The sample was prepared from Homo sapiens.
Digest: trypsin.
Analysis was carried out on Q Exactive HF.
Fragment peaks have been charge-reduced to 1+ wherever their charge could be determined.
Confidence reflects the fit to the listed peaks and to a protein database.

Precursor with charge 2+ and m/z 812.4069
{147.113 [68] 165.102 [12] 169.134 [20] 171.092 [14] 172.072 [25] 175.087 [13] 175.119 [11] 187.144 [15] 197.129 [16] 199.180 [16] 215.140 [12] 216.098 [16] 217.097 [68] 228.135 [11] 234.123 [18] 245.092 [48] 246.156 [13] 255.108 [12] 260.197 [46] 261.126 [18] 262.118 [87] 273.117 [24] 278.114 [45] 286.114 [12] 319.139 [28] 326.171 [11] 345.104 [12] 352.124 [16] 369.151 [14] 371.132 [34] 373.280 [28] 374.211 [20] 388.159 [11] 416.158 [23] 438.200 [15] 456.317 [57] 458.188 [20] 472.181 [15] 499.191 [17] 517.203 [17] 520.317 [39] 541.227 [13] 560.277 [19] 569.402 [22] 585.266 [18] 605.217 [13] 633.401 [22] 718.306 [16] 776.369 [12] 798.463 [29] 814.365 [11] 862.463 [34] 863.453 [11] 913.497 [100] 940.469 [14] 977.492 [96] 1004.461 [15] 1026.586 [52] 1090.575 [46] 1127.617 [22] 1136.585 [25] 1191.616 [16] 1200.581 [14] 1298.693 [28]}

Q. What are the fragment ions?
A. 147.11 is y1, 234.12 is a2, 245.09 is b2-NH3, 255.11 is int. GNT-H2O, 260.20 is y2, 262.12 is b2, 273.12 is int. GNT, 286.11 is int. NGN, 319.14 is b3, 345.10 is int. DND, 373.28 is y3, 374.21 is int. IM(+15.99)L, 416.16 is b4-NH3, 456.32 is y4-CH4SO, 458.19 is int. LDND, 517.20 is b5-NH3, 520.32 is y4, 569.40 is y5-CH4SO, 633.40 is y5, 862.46 is y7, 913.50 is y8-CH4SO, 977.49 is y8, 1026.59 is y9-CH4SO, 1090.58 is y9, 1191.62 is y10, 1298.69 is y12-CH4SO

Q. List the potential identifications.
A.
- FNGNTLDNDIM(+15.99)LIK: near certain, 99%

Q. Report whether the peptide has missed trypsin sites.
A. Missed cleavages: none.